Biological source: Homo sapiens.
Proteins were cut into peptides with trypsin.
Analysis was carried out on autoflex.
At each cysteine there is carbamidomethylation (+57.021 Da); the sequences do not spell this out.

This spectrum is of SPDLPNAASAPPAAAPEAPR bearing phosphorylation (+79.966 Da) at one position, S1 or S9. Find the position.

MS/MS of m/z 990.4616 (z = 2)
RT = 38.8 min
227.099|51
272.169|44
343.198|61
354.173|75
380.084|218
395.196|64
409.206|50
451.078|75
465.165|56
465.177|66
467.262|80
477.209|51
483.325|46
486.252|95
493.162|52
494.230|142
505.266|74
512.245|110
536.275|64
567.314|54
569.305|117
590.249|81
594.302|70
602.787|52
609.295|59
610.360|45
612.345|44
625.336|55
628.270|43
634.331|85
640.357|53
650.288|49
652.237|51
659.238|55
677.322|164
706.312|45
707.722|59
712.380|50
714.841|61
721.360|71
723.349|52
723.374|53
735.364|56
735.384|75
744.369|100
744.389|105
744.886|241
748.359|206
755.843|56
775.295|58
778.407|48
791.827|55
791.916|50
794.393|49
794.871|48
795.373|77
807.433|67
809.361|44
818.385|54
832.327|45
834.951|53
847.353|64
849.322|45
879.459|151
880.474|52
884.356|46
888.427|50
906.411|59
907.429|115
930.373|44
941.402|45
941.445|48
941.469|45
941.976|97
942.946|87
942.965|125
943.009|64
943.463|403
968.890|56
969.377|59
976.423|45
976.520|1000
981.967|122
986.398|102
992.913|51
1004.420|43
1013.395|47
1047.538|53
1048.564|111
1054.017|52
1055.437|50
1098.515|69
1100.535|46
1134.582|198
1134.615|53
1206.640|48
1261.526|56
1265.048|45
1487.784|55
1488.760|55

So it is S1: S[Phospho]PDLPNAASAPPAAAPEAPR. With the modification on S1 there is a fit to b3 at 380.084, y16 2+ at 744.389 and y12 at 1134.582; with it on S9 there is not.

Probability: 99%
Peak identities:
m/z 272.169: y2
m/z 354.173: PNAA internal
m/z 380.084: b3
m/z 395.196: b4-H3PO4
m/z 493.162: b4
m/z 512.245: PNAASA internal
m/z 569.305: y5
m/z 594.302: y13-H2O 2+
m/z 677.322: b7-H3PO4
m/z 735.384: y16-H2O 2+
m/z 744.389: y16 2+
m/z 748.359: b8-H3PO4
m/z 775.295: b7
m/z 791.916: y17-H2O 2+
m/z 879.459: y9
m/z 906.411: b10-H3PO4
m/z 941.469: precursor-H3PO4 2+
m/z 941.976: precursor-H3PO4 2+ iso1
m/z 976.520: y10
m/z 981.967: precursor-NH3 2+
m/z 986.398: b10-H2O
m/z 1004.420: b10
m/z 1047.538: y11
m/z 1100.535: b12-H3PO4
m/z 1134.582: y12
m/z 1487.784: y16